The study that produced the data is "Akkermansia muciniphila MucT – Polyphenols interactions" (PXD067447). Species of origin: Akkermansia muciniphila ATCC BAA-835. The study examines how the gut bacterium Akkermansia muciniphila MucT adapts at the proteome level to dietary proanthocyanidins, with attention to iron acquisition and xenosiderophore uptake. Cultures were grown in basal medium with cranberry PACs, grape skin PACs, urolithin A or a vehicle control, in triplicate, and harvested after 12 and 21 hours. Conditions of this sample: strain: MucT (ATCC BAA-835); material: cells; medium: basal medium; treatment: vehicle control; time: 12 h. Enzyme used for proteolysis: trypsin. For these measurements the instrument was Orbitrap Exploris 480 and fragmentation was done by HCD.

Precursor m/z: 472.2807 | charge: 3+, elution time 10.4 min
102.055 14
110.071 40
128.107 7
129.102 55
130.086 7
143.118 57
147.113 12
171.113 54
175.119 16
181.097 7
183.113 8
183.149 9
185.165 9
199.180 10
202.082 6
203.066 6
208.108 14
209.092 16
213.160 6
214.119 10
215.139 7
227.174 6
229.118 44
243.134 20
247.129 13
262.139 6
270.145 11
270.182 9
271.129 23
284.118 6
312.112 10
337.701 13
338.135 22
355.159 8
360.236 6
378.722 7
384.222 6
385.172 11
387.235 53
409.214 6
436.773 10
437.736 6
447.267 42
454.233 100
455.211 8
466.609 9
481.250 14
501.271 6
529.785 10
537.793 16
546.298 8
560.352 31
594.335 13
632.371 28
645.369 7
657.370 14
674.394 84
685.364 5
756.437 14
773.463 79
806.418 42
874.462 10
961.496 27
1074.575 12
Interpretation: KVILSGGQEKIDK (probable)
Modifications: none | Formula: C62H111N17O20 | Monoisotopic mass: 1413.8191 Da | Share of listed intensity explained: 16% | Bond coverage: 6 of 12 | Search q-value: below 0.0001 | Source protein: Carboxyl transferase (Amuc_0201, B2UM96) | Observed mass: 1413.820 Da | Residues the ladder does not order: K1-V2, G6-I11
Fragment matches: imm E (102.055) | y1-H2O (129.102) | y1-NH3 (130.086) | y1 (147.113) | y2 (262.139) | y8^2 (437.736) | p-NH3^3 (466.609) | y9^2 (481.250) | y10^2 (537.793) | y11^2 (594.335) | y8 (874.462) | y9 (961.496) | y10 (1074.575)
Apparently also in the isolation window: AVVNLSGRK/2 at m/z 472.29, with b2 (171.113) | b3 (270.182) | y3 (360.236) | b4 (384.222) | y4 (447.267) | y5 (560.352) | y6 (674.394) | y7 (773.463)